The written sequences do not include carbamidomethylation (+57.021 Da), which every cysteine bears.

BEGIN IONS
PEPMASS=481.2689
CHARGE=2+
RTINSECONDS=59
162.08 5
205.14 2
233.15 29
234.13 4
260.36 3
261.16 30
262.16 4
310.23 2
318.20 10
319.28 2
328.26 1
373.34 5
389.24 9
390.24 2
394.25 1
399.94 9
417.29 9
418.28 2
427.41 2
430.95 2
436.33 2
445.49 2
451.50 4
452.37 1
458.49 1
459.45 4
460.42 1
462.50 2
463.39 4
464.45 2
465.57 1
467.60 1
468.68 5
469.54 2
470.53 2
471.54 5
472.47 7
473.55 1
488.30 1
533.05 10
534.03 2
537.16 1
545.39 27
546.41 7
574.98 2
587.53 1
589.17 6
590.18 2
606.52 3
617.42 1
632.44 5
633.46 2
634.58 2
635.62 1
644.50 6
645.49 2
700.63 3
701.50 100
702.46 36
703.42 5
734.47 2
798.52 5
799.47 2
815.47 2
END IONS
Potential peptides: unassigned

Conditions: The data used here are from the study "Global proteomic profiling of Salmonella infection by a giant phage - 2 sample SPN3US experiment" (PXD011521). The study profiles the proteome of Salmonella enterica serovar Typhimurium cells infected with the giant phage SPN3US. It compares them with an uninfected culture at 20 minutes post infection. Each sample's gel lane was cut into six slices that were analysed separately. Cells pelleted and boiled in SDS buffer; SDS-PAGE with six gel slices per lane; TCEP reduction, iodoacetamide alkylation, trypsin digestion; label-free HPLC-ESI-MS/MS on an LTQ Orbitrap Velos Pro. Proteins were digested with trypsin. What were the spectra measured on? LTQ Orbitrap Velos. Expect fragment mass errors of up to 0.5 m/z.